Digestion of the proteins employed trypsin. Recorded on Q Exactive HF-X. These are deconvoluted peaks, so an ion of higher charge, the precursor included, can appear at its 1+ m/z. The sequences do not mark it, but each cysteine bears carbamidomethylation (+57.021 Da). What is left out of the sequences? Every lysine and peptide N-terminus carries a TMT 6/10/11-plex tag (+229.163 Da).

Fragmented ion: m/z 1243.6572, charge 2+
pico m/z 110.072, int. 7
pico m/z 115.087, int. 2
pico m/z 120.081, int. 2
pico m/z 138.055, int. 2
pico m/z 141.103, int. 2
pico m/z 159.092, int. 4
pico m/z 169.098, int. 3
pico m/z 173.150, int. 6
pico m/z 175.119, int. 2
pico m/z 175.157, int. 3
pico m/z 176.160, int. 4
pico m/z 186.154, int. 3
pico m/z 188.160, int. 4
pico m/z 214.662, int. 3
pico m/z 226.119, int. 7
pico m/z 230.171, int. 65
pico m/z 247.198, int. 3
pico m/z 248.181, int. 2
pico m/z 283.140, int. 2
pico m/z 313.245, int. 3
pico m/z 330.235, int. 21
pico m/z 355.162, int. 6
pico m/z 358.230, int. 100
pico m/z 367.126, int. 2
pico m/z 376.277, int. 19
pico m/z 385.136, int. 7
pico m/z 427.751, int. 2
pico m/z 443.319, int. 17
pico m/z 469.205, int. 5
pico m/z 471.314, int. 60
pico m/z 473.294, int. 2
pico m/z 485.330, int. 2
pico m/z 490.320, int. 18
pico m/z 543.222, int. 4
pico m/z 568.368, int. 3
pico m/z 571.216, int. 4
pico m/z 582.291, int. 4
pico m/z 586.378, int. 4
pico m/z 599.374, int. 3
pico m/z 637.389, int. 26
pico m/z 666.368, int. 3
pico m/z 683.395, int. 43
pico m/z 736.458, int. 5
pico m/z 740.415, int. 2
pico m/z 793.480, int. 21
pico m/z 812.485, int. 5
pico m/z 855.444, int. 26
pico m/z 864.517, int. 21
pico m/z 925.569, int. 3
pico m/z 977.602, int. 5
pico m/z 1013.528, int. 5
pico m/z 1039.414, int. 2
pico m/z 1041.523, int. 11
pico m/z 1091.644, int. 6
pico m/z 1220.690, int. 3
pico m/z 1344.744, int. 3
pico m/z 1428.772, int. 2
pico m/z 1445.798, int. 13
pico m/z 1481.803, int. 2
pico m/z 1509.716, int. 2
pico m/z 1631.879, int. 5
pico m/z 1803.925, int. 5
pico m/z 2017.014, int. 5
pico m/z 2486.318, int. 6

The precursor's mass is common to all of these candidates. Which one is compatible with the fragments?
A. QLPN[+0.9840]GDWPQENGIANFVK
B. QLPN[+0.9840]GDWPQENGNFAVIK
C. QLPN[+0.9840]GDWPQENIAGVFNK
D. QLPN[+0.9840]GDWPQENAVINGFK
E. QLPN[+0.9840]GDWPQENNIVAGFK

It's C: QLPN[+0.9840]GDWPQENIAGVFNK.

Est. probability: 0.99
Peak annotations:
  120.081 Imm-F
  159.092 Imm-W
  226.119 internal PQ
  230.171 intact tag
  330.235 a1
  355.162 internal PQE
  358.230 b1
  376.277 y1
  385.136 internal PN[+0.9840]GD
  443.319 a2
  469.205 internal PQEN
  471.314 b2
  473.294 y2-17
  490.320 y2
  568.368 b3
  571.216 internal PN[+0.9840]GDW
  582.291 internal PQENI
  637.389 y3
  666.368 b4-17
  683.395 b4
  736.458 y4
  740.415 b5
  793.480 y5
  855.444 b6
  864.517 y6
  977.602 y7
  1013.528 a7
  1041.523 b7
  1091.644 y8
  1220.690 y9
  1428.772 y11-17
  1445.798 y11
  1509.716 b11
  1631.879 y12
  1803.925 y14
  2486.318 precursor